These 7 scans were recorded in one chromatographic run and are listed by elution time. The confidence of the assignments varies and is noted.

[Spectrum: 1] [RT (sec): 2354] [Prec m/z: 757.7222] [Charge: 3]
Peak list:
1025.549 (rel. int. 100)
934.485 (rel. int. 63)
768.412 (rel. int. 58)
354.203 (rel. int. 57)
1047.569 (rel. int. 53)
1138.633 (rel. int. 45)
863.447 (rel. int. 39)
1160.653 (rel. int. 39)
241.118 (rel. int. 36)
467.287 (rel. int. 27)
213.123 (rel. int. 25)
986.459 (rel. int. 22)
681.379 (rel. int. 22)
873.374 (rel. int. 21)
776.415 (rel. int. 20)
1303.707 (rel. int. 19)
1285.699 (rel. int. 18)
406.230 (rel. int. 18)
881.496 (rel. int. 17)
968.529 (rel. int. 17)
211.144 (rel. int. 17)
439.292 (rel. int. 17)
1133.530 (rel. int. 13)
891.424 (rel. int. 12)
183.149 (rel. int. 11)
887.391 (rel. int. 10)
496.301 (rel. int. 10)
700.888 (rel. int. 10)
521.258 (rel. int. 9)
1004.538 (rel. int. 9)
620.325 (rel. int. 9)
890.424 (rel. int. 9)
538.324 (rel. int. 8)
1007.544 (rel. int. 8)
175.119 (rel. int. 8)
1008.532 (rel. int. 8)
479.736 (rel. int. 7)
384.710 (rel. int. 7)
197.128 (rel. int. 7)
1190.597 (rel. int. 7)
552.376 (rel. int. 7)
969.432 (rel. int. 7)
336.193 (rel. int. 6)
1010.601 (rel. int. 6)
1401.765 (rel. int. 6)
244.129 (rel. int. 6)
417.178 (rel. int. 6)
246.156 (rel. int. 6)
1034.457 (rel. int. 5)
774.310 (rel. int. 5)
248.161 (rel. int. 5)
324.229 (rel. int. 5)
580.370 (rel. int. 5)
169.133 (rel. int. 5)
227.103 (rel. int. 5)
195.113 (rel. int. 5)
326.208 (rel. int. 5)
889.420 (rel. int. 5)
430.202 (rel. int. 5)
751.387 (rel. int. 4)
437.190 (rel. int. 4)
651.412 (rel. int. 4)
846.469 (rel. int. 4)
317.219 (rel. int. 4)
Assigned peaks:
175.119,y1 +R
246.156,y2 +A
496.301,y4 +HI
681.379,y6 +GQ
768.412,y7 +S
384.710,y7 2+
881.496,y8 +L
968.529,y9 +S
1025.549,y10 +G
1138.633,y11 +I
1285.699,y12 +F
197.128,b2 +VP
873.374,b7
986.459,b8 +L
1133.530,b9 +F
751.387,y7-NH3
1007.544,y10-H2O
1008.532,y10-NH3
969.432,b8-NH3
169.133,a2
417.178,internal PEW[Trp->Kynurenin]
774.310,internal PEW[Trp->Kynurenin]ENN
Proposed peptide: VPEW[Trp->Kynurenin]ENNLFIGSLSGQHIAR
Confidence in the match: more likely than not, 80%

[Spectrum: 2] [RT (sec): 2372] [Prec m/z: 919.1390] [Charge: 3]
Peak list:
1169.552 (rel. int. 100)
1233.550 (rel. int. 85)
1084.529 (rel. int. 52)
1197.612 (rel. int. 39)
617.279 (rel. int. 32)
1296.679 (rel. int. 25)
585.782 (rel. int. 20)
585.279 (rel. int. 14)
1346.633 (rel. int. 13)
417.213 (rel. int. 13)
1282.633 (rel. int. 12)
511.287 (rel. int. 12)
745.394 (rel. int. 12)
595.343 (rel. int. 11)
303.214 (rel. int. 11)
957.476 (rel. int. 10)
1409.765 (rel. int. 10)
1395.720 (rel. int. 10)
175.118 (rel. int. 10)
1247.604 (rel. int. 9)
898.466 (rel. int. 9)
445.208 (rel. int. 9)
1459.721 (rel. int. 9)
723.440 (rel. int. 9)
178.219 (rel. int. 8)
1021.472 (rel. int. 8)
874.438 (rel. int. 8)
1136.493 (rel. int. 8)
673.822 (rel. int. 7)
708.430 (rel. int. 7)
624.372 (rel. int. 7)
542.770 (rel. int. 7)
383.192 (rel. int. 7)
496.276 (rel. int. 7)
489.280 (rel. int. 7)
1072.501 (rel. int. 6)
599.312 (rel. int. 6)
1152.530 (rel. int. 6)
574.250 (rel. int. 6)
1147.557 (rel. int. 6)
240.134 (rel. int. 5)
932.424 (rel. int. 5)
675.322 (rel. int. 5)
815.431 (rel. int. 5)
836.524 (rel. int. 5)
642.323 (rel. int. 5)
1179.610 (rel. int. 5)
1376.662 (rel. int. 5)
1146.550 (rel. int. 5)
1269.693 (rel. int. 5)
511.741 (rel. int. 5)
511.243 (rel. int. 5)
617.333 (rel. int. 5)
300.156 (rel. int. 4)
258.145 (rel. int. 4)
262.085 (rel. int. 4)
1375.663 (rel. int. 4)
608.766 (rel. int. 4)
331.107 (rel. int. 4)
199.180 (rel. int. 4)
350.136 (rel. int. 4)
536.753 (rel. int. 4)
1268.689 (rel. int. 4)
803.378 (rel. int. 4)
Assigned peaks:
175.118,y1 +R
303.214,y2 +K
489.280,y4 +GE
617.333,y5 +Q
745.394,y6 +Q
874.438,y7 +E
1021.472,y8 +M[Oxidation]
511.243,y8 2+
1136.493,y9 +D
1233.550,y10 +P
617.279,y10 2+
1346.633,y11 +L
673.822,y11 2+
1459.721,y12 +L
300.156,b3 +EIG
1084.529,b10
542.770,b10 2+
1197.612,b11 +L
599.312,b11 2+
1296.679,b12 +V
1409.765,b13 +L
957.476,y8-CH4SO
1072.501,y9-CH4SO
1169.552,y10-CH4SO
585.279,y10-CH4SO 2+
608.766,y10-NH3 2+
1395.720,y12-CH4SO
445.208,b4-H2O
574.250,b5-H2O
898.466,b8-H2O
1179.610,b11-H2O
1282.633,b23-NH3 2+
1268.689,a12
240.134,internal EK-H2O
258.145,internal EK
350.136,internal GYE
511.741,y8 2+ M+1
585.782,y10-CH4SO 2+ M+1
1269.693,a12 M+1
Proposed peptide: EIGYEKPVGE[Dehydrated]LVLLPDM[Oxidation]EQQGEKR
Confidence in the match: about even, 45%
Alternatives: EIGYE[Dehydrated]KPVGELVLLPDM[Oxidation]EQQGEKR (about even, 40%)
Protein match: Peptidase family M4, thermolysin (Fjoh_0886, A5FLJ5) | Taxon: Flavobacterium johnsoniae

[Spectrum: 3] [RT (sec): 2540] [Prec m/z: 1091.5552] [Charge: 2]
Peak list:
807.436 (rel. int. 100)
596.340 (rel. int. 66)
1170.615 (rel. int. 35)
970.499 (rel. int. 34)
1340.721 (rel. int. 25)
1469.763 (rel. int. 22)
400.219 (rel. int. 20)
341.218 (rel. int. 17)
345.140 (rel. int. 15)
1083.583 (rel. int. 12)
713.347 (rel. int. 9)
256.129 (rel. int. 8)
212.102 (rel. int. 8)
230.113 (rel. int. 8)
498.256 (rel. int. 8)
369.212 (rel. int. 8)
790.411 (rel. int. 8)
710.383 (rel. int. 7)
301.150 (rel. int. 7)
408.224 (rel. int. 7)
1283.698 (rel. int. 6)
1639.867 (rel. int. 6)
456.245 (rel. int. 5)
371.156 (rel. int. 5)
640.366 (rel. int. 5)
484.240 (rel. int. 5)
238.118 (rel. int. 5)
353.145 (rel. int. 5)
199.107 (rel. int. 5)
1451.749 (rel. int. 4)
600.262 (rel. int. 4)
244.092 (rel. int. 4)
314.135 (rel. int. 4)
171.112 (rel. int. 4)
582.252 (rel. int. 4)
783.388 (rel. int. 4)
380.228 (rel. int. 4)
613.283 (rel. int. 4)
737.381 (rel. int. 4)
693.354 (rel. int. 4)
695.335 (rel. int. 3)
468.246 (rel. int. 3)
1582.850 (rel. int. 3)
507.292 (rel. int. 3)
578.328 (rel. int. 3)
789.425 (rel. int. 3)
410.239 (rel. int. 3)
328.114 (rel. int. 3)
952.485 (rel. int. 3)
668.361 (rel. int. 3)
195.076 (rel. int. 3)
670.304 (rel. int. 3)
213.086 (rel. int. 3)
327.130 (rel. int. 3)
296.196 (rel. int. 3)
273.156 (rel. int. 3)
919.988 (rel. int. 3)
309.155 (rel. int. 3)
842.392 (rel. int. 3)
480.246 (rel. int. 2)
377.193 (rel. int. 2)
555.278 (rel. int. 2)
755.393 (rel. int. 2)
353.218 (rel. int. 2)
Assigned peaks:
301.150,y3 +N[Ammonia-loss]GK
400.219,y4 +V
596.340,y6 +PV
710.383,y7 +N
807.436,y8 +P
970.499,y9 +Y
1083.583,y10 +L
1170.615,y11 +S
1283.698,y12 +L
1340.721,y13 +G
1469.763,y14 +E
1582.850,y15 +I
1639.867,y16 +G
230.113,b2 +TQ
345.140,b3 +D
600.262,b6 +PTG
713.347,b7 +I
842.392,b8 +E
693.354,y7-NH3
790.411,y8-NH3
1451.749,y14-H2O
212.102,b2-H2O
213.086,b2-NH3
327.130,b3-H2O
328.114,b3-NH3
582.252,b6-H2O
695.335,b7-H2O
171.112,internal GI
199.107,internal PT
238.118,internal PTG-H2O
244.092,internal QD
256.129,internal PTG
296.196,internal PVV
309.155,internal PNP
314.135,internal DPT
369.212,internal PTGI
371.156,internal DPTG
408.224,internal PNPV
410.239,internal NPVV
498.256,internal PTGIE
507.292,internal PNPVV
555.278,internal PTGIEG
Proposed peptide: TQDPTGIEGLSLYPNPVVN[Ammonia-loss]GK
Confidence in the match: more likely than not, 75%

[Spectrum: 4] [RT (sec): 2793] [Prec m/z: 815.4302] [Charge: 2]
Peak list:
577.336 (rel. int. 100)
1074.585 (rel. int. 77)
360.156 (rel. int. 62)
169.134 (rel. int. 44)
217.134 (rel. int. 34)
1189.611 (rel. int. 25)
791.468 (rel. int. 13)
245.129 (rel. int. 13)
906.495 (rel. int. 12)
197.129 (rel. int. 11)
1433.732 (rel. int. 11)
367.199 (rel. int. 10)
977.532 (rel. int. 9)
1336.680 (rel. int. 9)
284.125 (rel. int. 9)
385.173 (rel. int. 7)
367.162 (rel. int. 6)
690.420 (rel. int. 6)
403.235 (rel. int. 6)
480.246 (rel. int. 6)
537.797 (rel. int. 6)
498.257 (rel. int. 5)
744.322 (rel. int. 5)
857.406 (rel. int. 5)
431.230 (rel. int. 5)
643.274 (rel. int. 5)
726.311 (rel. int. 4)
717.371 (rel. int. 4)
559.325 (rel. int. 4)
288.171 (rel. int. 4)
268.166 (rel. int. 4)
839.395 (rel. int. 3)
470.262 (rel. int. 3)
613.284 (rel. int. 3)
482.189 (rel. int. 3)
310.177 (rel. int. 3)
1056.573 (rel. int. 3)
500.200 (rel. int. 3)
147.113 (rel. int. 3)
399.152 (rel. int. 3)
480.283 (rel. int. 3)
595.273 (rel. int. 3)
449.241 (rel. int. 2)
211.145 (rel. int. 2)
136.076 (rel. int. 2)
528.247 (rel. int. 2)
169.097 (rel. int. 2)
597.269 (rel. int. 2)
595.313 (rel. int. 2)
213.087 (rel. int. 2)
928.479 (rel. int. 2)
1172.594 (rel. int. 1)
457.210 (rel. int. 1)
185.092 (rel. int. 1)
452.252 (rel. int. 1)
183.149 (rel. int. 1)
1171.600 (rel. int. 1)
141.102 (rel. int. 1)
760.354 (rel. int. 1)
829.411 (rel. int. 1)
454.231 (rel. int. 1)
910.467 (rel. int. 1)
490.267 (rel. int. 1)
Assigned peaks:
147.113,y1 +K
310.177,y2 +Y
367.199,y3 +G
480.283,y4 +L
577.336,y5 +P
690.420,y6 +I
791.468,y7 +T
906.495,y8 +D
977.532,y9 +A
1074.585,y10 +P
537.797,y10 2+
1189.611,y11 +D
595.313,y11 2+
1336.680,y12 +F
1433.732,y13 +P
717.371,y13 2+
197.129,b2 +[Delta:H(2)C(2)]-AV
839.395,b8
1056.573,y10-H2O
1171.600,y11-H2O
1172.594,y11-NH3
169.134,a2
141.102,internal PA-CO
169.097,internal PA
183.149,internal IP-CO
185.092,internal DP-CO
211.145,internal IP
213.087,internal DP
217.134,internal PF-CO
245.129,internal PF
268.166,internal PLG
284.125,internal DPA
360.156,internal PFD
385.173,internal PADT
399.152,internal DPAD
431.230,internal PLGY
457.210,internal PFDP
498.257,internal PADTI
528.247,internal PFDPA
643.274,internal PFDPAD
136.076,immonium Y
Proposed peptide: [Delta:H(2)C(2)]-AVPFDPADTIPLGYK
Confidence in the match: highly likely, 85%
Modifications: an acetaldehyde adduct on the N-terminus | Precursor error: +0.5 ppm | Protein match: T9SS type A sorting domain-containing protein (Fjoh_3108, A5FF99) | Taxon: Flavobacterium johnsoniae

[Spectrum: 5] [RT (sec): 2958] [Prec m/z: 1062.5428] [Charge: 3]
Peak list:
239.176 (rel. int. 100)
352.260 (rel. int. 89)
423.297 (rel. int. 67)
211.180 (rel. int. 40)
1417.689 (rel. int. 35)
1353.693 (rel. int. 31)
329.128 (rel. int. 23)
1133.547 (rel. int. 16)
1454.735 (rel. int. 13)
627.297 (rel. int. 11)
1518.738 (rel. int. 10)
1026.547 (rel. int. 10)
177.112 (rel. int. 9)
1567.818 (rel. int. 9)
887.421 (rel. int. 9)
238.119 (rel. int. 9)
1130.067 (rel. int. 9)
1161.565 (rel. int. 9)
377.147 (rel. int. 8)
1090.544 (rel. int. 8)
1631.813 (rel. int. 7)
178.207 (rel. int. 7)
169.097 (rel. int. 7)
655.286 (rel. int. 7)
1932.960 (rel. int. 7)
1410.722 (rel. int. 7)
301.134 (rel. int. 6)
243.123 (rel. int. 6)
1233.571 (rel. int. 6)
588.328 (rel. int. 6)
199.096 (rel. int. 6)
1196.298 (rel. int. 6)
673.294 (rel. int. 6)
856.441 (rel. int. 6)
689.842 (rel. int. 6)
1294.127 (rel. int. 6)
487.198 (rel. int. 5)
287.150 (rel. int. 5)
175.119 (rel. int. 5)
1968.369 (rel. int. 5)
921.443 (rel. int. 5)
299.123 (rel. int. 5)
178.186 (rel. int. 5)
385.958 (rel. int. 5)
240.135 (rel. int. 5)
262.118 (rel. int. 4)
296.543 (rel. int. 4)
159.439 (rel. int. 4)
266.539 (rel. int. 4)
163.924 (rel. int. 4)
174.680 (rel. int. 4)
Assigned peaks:
175.119,y1 +R
588.328,y4 +HYL
1090.544,y9
1417.689,y12 +PTE
1518.738,y13 +T
1631.813,y14 +L
1161.565,y22 2+
239.176,b2 +[Delta:H(2)C(2)]-VL
352.260,b3 +I
423.297,b4 +A
856.441,y7-CH4SO
1026.547,y9-CH4SO
1353.693,y12-CH4SO
1454.735,y13-CH4SO
1567.818,y14-CH4SO
211.180,a2
169.097,internal PA
329.128,internal PAC[Carbamidomethyl]
Proposed peptide: [Delta:H(2)C(2)]-VLIALPAC[Carbamidomethyl]PSAAGSGYLTPTEGINAM[Oxidation]HYLR
Confidence in the match: about even, 40%

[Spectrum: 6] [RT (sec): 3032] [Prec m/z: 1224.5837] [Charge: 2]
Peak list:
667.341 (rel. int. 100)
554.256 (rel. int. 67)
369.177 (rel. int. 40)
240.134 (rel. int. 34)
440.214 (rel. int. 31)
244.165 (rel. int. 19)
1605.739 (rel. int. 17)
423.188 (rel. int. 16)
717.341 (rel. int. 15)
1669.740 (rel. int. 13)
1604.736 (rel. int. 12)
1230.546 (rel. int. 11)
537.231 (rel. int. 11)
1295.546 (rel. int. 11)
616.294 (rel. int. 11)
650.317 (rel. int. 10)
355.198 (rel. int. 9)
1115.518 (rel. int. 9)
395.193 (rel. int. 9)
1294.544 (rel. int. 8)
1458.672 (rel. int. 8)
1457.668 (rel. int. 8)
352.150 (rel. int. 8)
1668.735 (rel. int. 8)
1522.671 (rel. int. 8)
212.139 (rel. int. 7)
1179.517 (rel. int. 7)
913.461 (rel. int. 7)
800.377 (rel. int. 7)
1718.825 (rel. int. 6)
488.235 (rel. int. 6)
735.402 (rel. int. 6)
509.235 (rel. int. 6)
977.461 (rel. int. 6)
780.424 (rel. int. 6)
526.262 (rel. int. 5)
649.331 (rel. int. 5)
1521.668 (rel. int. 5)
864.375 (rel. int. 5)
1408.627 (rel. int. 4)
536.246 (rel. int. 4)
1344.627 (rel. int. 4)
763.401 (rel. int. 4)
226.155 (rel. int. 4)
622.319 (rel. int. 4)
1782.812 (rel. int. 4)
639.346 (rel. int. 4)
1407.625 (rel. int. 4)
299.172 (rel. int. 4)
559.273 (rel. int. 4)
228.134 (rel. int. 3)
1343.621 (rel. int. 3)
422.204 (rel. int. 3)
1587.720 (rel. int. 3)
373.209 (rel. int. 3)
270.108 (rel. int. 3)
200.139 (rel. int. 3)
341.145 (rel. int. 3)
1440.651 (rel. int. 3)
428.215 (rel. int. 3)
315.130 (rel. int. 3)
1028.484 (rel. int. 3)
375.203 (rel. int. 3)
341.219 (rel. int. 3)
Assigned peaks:
244.165,y2 +PK
373.209,y3 +E
488.235,y4 +D
559.273,y5 +A
616.294,y6 +G
717.341,y7 +T
864.375,y8 +M[Oxidation]
977.461,y9 +L
1179.517,y11 +SD
1294.544,y12 +D
1407.625,y13 +I
1521.668,y14 +N
1668.735,y15 +F
240.134,b2 +[Delta:H(2)C(2)]-VN
369.177,b3 +E
440.214,b4 +A
554.256,b5 +N
667.341,b6 +L
780.424,b7 +I
226.155,y2-H2O
355.198,y3-H2O
800.377,y8-CH4SO
913.461,y9-CH4SO
1028.484,y10-CH4SO
1115.518,y11-CH4SO
1230.546,y12-CH4SO
1457.668,y14-CH4SO
1604.736,y15-CH4SO
352.150,b3-NH3
422.204,b4-H2O
423.188,b4-NH3
536.246,b5-H2O
537.231,b5-NH3
649.331,b6-H2O
650.317,b6-NH3
763.401,b7-NH3
212.139,a2
526.262,a5
639.346,a6
200.139,internal NL-CO
228.134,internal NL
299.172,internal ANL
315.130,internal NEA
341.219,internal NLI
375.203,internal IFN
428.215,internal EANL
1295.546,y12 M+1
1408.627,y13 M+1
1458.672,y14-CH4SO M+1
1522.671,y14 M+1
1605.739,y15-CH4SO M+1
1669.740,y15 M+1
Proposed peptide: [Delta:H(2)C(2)]-VNEANLIFNIDSDLM[Oxidation]TGADEPK
Confidence in the match: more likely than not, 75%

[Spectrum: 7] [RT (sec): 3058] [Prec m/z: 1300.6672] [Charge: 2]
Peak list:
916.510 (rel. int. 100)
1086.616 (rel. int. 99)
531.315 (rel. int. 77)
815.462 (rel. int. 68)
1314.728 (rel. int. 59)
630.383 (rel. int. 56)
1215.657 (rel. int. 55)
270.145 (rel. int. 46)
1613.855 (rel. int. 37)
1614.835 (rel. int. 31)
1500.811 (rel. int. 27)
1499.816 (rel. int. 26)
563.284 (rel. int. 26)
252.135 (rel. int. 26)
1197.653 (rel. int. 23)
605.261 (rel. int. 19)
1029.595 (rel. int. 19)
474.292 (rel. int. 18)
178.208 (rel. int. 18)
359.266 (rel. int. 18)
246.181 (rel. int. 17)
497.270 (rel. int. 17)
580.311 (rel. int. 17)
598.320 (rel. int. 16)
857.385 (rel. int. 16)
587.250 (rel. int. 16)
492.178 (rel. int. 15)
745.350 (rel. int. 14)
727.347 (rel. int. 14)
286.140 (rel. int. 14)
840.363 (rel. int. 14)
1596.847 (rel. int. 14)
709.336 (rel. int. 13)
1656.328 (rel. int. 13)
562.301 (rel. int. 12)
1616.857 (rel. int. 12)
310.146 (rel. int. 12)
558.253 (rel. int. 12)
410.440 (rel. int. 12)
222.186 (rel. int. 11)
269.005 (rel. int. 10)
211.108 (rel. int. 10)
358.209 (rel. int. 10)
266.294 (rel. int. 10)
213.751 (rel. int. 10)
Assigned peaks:
246.181,y2 +VK
359.266,y3 +I
474.292,y4 +D
531.315,y5 +G
630.383,y6 +V
815.462,y8 +GQ
916.510,y9 +T
1029.595,y10 +I
1086.616,y11 +G
1215.657,y12 +E
1314.728,y13 +V
1499.816,y15 +GQ
1613.855,y16 +N
270.145,b2 +[Acetyl]-LN
497.270,b4 +LN
598.320,b5 +T
745.350,b6 +M[Oxidation]
1197.653,y12-H2O
252.135,b2-H2O
580.311,b5-H2O
727.347,b6-H2O
286.140,internal VEG
492.178,internal NTM[Oxidation]E
1500.811,y15 M+1
Proposed peptide: [Acetyl]-LNLNTM[Oxidation]ELNGQVEGITGQVGDIVK
Confidence in the match: highly likely, 85%
Modifications: acetylation on the N-terminus and oxidation on M6 | Precursor error: +1.4 ppm | Protein match: PKD domain containing protein (Fjoh_1410, A5FK25) | Taxon: Flavobacterium johnsoniae

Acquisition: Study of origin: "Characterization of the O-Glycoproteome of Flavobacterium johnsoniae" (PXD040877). The sample was sourced from Flavobacterium johnsoniae UW101. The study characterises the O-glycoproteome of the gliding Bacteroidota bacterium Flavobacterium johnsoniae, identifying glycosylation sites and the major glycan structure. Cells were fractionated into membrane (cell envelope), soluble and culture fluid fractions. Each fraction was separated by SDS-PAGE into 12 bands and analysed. The proteins were cleaved with trypsin. The measurements were made on Orbitrap Fusion Lumos.